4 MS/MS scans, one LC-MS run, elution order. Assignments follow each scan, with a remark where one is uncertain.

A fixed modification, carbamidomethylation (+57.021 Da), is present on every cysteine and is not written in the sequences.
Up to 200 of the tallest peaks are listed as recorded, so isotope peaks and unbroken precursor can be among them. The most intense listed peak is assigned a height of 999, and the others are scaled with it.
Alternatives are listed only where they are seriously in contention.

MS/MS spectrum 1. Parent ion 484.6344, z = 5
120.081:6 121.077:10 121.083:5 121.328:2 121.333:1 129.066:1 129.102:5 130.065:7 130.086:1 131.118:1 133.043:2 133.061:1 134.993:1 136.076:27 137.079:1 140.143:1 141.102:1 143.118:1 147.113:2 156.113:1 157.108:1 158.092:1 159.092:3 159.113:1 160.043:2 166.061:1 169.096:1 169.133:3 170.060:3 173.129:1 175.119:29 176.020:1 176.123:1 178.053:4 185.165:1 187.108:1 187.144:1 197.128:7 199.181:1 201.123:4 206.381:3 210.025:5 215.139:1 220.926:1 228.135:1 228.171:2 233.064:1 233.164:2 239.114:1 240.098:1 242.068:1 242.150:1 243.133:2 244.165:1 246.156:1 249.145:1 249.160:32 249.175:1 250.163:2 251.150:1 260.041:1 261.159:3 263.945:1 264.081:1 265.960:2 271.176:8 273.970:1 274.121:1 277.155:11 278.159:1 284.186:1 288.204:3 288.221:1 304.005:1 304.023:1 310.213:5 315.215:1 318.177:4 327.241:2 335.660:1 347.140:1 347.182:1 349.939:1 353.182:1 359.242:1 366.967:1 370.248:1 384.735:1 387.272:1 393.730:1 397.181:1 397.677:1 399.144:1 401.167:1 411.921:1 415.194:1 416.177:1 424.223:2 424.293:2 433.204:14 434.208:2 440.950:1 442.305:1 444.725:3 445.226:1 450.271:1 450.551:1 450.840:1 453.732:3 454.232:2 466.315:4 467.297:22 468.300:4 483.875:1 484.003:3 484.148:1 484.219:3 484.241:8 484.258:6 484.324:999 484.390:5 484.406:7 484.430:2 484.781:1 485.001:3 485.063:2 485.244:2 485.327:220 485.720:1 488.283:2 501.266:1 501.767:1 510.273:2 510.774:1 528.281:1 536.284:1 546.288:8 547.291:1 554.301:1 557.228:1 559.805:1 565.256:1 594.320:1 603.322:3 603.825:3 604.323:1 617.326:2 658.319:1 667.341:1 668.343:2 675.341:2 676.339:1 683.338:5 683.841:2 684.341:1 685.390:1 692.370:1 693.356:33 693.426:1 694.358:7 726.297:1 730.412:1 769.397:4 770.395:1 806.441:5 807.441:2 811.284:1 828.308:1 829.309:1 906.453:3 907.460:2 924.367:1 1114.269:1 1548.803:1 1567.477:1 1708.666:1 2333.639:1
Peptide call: ITHCWQDLCSVLHTNEHLR - 0.99
Precursor error: +1.4 ppm
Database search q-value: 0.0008
Ions assigned: [(175.12, "y(1)"), (271.18, "y(2)-NH3"), (197.13, "b(2)-H2O"), (683.34, "y(11)²⁺"), (769.40, "y(6)"), (453.73, "y(7)²⁺"), (603.32, "y(10)²⁺"), (288.20, "y(2)"), (603.83, "y(10)²⁺ iso1"), (906.45, "y(7)"), (444.73, "y(7)-H2O²⁺"), (159.09, "immonium W"), (510.27, "y(8)²⁺"), (668.34, "y(5)"), (683.84, "y(11)²⁺ iso1"), (133.04, "immonium C(cam)"), (454.23, "y(7)²⁺ iso1"), (907.46, "y(7) iso1"), (684.34, "y(11)²⁺ iso2"), (215.14, "b(2)"), (158.09, "y(1)-NH3"), (594.32, "y(10)-H2O²⁺"), (770.40, "y(6) iso1"), (559.81, "y(9)²⁺"), (445.23, "y(7)-H2O²⁺ iso1"), (604.32, "y(10)²⁺ iso2"), (510.77, "y(8)²⁺ iso1"), (501.27, "y(8)-H2O²⁺"), (157.11, "y(1)-H2O"), (347.14, "int. CSV"), (399.14, "int. THC"), (187.14, "a(2)"), (176.12, "y(1) iso1"), (924.37, "b(7)-NH3"), (554.30, "y(4)")]

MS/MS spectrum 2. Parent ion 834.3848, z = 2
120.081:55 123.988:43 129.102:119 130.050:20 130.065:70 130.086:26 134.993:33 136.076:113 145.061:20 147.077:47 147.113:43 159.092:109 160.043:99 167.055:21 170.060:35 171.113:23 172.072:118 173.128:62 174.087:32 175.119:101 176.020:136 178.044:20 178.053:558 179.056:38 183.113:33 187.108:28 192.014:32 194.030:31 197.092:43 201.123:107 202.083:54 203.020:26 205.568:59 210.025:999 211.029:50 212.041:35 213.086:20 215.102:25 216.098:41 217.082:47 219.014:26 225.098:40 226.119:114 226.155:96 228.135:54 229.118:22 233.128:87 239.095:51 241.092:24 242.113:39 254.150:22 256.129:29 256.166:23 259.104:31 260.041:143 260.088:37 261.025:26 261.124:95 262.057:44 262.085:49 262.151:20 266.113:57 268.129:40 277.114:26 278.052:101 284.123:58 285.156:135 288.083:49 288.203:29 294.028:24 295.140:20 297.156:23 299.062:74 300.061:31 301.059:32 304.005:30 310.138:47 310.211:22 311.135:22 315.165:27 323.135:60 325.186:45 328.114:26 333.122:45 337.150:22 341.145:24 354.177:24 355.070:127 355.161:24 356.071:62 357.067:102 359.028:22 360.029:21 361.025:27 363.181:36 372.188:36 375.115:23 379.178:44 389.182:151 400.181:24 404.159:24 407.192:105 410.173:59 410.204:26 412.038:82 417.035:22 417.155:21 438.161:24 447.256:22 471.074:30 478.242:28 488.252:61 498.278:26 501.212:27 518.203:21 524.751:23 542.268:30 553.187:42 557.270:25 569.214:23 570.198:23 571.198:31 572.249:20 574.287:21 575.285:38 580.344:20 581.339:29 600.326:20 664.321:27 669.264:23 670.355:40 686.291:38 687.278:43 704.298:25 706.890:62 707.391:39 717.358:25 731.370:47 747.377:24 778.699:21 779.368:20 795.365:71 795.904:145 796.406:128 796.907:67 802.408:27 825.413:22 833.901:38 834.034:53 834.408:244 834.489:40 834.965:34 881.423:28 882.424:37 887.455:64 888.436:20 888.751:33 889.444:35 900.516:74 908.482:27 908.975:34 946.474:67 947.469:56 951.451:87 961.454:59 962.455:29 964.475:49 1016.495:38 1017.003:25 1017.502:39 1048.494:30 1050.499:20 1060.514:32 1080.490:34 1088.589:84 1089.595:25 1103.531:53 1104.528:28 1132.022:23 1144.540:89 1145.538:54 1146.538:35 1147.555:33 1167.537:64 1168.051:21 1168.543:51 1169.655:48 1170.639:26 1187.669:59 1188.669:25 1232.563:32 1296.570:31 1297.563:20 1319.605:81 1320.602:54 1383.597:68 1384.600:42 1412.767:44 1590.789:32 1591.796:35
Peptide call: NGLSESEGVMWVGM[Oxidation]R - 0.55; or NGLSESEGVM[Oxidation]WVGMR - 0.35
Positional isomers that this scan does not fully resolve.
Ions assigned for the leading candidate: [(285.16, "b(3)"), (172.07, "b(2)"), (159.09, "immonium W"), (175.12, "y(1)"), (951.45, "y(8)"), (1319.61, "y(12)-CH4SO"), (795.37, "y(6)"), (1383.60, "y(12)"), (887.46, "y(8)-CH4SO"), (1167.54, "y(10)"), (1320.60, "y(12)-CH4SO iso1"), (1103.53, "y(10)-CH4SO"), (1168.54, "y(10) iso1"), (731.37, "y(6)-CH4SO"), (379.18, "y(3)"), (1384.60, "y(12) iso1"), (268.13, "b(3)-NH3"), (1017.50, "y(9)-CH4SO iso1"), (1016.50, "y(9)-CH4SO"), (372.19, "b(4)"), (1080.49, "y(9)"), (1296.57, "y(11)"), (1104.53, "y(10)-CH4SO iso1"), (478.24, "y(4)"), (664.32, "y(5)"), (355.16, "b(4)-NH3"), (354.18, "b(4)-H2O"), (1297.56, "y(11) iso1"), (600.33, "y(5)-CH4SO")]

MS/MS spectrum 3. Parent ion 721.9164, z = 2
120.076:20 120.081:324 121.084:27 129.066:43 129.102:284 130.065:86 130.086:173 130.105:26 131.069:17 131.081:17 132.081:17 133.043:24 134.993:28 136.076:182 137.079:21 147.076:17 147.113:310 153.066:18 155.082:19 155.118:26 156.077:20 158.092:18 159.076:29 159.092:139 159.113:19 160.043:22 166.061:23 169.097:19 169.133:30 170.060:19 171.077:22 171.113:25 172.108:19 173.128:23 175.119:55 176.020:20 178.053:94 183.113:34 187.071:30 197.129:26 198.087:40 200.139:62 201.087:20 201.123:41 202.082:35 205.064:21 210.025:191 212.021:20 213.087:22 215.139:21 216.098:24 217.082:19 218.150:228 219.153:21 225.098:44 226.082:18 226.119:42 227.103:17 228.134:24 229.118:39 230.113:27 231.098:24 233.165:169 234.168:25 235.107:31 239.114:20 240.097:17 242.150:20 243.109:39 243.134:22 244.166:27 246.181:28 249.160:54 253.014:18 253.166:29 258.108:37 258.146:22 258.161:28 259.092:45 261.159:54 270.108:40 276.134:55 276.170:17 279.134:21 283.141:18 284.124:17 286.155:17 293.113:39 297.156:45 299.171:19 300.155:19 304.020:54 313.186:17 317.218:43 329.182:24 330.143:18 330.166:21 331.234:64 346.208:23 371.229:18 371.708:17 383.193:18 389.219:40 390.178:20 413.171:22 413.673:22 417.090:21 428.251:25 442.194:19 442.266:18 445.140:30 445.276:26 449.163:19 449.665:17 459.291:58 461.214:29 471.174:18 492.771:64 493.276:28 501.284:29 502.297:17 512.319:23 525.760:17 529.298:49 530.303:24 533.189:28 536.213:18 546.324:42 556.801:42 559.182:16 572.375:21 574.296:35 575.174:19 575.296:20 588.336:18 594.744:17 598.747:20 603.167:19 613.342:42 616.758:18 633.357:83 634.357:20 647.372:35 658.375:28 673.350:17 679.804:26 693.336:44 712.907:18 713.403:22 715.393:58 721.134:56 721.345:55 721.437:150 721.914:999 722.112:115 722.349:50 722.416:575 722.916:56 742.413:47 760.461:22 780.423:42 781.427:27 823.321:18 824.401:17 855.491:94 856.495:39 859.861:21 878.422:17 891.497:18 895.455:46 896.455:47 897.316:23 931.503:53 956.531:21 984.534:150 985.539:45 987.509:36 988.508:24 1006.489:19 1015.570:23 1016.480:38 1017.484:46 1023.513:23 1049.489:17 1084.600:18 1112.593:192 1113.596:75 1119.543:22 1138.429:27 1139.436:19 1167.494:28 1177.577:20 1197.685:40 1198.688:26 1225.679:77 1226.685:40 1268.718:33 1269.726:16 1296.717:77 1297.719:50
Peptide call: IRLEETLEQLAK - 0.99
Precursor error: +2.9 ppm
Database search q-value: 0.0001
Ions assigned: [(721.91, "prec²⁺"), (722.42, "prec²⁺ iso1"), (147.11, "y(1)"), (129.10, "y(1)-H2O"), (218.15, "y(2)"), (1112.59, "b(9)"), (130.09, "y(1)-NH3"), (984.53, "b(8)"), (855.49, "b(7)"), (1296.72, "b(11)"), (1225.68, "b(10)"), (1113.60, "b(9) iso1"), (331.23, "y(3)"), (492.77, "b(8)²⁺"), (200.14, "y(2)-H2O"), (459.29, "y(4)"), (722.92, "prec²⁺ iso2"), (931.50, "y(8)"), (1297.72, "b(11) iso1"), (742.41, "b(6)"), (985.54, "b(8) iso1"), (613.34, "b(10)²⁺"), (556.80, "b(9)²⁺"), (201.12, "y(2)-NH3"), (1226.69, "b(10) iso1"), (1197.69, "a(10)"), (856.50, "b(7) iso1"), (1268.72, "a(11)"), (253.17, "b(2)-NH3"), (493.28, "b(8)²⁺ iso1"), (1198.69, "a(10) iso1"), (130.11, "y(1)-H2O iso1"), (428.25, "b(7)²⁺"), (512.32, "b(4)"), (713.40, "prec-NH3²⁺"), (219.15, "y(2) iso1"), (442.27, "y(4)-NH3"), (588.34, "y(5)"), (712.91, "prec-H2O²⁺"), (1084.60, "a(9)"), (371.71, "b(6)²⁺"), (313.19, "int. QLA"), (1269.73, "a(11) iso1")]

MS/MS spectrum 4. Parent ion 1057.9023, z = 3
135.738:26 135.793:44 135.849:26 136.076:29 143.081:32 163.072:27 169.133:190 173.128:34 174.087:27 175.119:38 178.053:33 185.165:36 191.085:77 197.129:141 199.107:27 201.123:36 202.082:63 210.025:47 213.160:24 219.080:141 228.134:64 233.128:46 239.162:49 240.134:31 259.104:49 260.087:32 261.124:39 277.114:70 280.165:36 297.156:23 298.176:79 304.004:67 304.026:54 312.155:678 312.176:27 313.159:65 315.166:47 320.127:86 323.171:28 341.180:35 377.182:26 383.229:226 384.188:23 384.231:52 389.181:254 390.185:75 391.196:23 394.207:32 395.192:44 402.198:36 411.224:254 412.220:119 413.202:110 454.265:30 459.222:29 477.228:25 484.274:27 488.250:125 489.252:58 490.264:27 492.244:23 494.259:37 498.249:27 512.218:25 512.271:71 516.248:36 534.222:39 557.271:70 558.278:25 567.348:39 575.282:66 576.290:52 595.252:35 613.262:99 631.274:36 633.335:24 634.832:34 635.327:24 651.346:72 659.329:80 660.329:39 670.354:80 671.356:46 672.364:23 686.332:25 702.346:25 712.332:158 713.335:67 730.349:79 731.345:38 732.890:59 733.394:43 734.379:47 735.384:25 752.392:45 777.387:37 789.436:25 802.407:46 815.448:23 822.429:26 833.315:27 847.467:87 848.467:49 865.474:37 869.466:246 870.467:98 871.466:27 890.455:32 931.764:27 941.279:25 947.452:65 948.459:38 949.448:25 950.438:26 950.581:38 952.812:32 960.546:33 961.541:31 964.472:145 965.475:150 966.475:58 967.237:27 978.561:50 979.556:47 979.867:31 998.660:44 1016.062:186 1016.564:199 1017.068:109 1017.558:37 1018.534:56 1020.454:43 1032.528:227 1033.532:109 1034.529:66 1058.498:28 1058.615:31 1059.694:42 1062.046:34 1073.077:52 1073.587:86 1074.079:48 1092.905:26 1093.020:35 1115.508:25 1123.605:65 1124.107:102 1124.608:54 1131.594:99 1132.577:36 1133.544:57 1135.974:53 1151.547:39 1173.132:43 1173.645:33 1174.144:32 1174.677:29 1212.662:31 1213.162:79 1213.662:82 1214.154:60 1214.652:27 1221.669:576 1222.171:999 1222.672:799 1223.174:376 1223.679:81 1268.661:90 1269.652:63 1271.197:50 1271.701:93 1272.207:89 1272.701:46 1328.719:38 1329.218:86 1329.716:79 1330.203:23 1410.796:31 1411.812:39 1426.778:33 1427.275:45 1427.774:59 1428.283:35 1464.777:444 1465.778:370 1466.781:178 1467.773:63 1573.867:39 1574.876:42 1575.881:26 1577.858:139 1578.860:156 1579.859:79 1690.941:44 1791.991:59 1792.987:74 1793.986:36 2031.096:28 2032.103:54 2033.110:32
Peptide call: SMTPVDVPVTNPAATILPVHVYPLPQQMR - 0.90
Precursor error: +7.3 ppm
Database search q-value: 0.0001
Ions assigned: [(1222.17, "y(22)²⁺ iso1"), (1222.67, "y(22)²⁺ iso2"), (312.16, "int. PVD"), (1221.67, "y(22)²⁺"), (1464.78, "y(12)"), (1223.17, "y(22)²⁺ iso3"), (1465.78, "y(12) iso1"), (411.22, "int. PVDV"), (869.47, "y(7)"), (1032.53, "y(8)"), (1016.56, "y(18)²⁺ iso1"), (1016.06, "y(18)²⁺"), (1466.78, "y(12) iso2"), (712.33, "b(7)-H2O"), (1578.86, "y(13) iso1"), (219.08, "b(2)"), (1577.86, "y(13)"), (488.25, "a(5)"), (412.22, "int. PVTN"), (413.20, "int. TPVD"), (1017.07, "y(18)²⁺ iso2"), (1033.53, "y(8) iso1"), (1124.11, "y(20)²⁺ iso1"), (613.26, "b(6)-H2O"), (1131.59, "y(9)"), (870.47, "y(7) iso1"), (1271.70, "y(23)²⁺ iso1"), (1268.66, "y(10)"), (1272.21, "y(23)²⁺ iso2"), (1329.22, "y(24)²⁺ iso1"), (320.13, "b(3)"), (1073.59, "y(19)²⁺ iso1"), (1213.66, "y(22)-NH3²⁺ iso1"), (659.33, "y(5)"), (298.18, "int. TPV"), (1579.86, "y(13) iso2"), (730.35, "b(7)"), (1213.16, "y(22)-NH3²⁺"), (1329.72, "y(24)²⁺ iso2"), (191.09, "a(2)"), (1792.99, "y(15) iso1"), (713.34, "b(7)-H2O iso1"), (1034.53, "y(8) iso2"), (313.16, "int. PVD iso1"), (1123.61, "y(20)²⁺"), (1467.77, "y(12) iso3"), (1214.15, "y(22)-NH3²⁺ iso2"), (1427.77, "y(26)²⁺ iso2"), (1791.99, "y(15)"), (732.89, "y(12)²⁺"), (489.25, "a(5) iso1"), (1124.61, "y(20)²⁺ iso2"), (1073.08, "y(19)²⁺"), (1271.20, "y(23)²⁺"), (315.17, "int. VTN"), (1272.70, "y(23)²⁺ iso3"), (1427.28, "y(26)²⁺ iso1"), (1690.94, "y(14)"), (733.39, "y(12)²⁺ iso1"), (1173.13, "y(21)²⁺"), (660.33, "y(5) iso1"), (567.35, "int. PAATIL"), (175.12, "y(1)"), (1328.72, "y(24)²⁺"), (631.27, "b(6)"), (516.25, "b(5)"), (280.17, "int. TPV-H2O"), (1793.99, "y(15) iso2"), (1428.28, "y(26)²⁺ iso3"), (341.18, "int. PAAT"), (634.83, "y(10)²⁺"), (1426.78, "y(26)²⁺"), (1212.66, "y(22)-H2O²⁺"), (240.13, "int. PAA"), (454.27, "int. PAATI"), (136.08, "immonium Y"), (871.47, "y(7) iso2"), (1214.65, "y(22)-NH3²⁺ iso3"), (789.44, "y(13)²⁺"), (702.35, "a(7)"), (384.19, "int. TNPA"), (297.16, "int. VTN-H2O")]

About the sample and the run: Sample organism: Homo sapiens. The sample: material: oocyte (single cell); time: germinal vesicle stage; treatment: none (immature). Protein digestion was performed with trypsin. Acquisition details: instrument Q Exactive HF, fragmentation HCD.